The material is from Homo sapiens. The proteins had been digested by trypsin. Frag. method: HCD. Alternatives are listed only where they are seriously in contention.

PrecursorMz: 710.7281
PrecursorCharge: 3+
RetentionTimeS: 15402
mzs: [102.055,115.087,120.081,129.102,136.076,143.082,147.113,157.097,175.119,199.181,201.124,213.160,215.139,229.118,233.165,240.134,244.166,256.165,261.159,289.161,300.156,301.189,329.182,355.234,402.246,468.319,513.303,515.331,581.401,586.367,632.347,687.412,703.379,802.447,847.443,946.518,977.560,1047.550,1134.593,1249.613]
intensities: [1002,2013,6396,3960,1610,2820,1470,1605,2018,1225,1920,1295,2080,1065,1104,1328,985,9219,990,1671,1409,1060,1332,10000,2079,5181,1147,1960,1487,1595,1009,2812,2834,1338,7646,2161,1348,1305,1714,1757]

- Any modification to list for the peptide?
  Yes. Present: carbamylation on the N-terminus and carbamidomethylation on C14.

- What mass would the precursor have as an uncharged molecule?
  (m/z − 1.00728) × 3 = 2129.162 Da.

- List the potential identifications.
  [Carbamyl]-VLVLLSGGVDSTVC[Carbamidomethyl]TALLNR
Match confidence: almost certain, 99%

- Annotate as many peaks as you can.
  355.234 b3
256.165 b2
847.443 y7
468.319 b4
129.102 internal GV-CO
143.082 b1
687.412 y6
946.518 y8
402.246 y3
175.119 y1
115.087 a1
515.331 y4
201.124 internal LS
1249.613 y11
1134.593 y10
289.161 y2
157.097 internal GV
586.367 y5
581.401 b5
1047.550 y9
213.160 internal LV

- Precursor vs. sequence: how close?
  The theoretical m/z is 710.7244, which gives an error of +5.2 ppm.

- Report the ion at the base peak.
  m/z 355.234 is labelled b3, which refers to the first 3 residues (VLV), charge 1+.

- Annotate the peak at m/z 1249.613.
  The peak at m/z 1249.613 is the ion y11, which here means the last 11 residues (DSTVCTALLNR), charge 1+.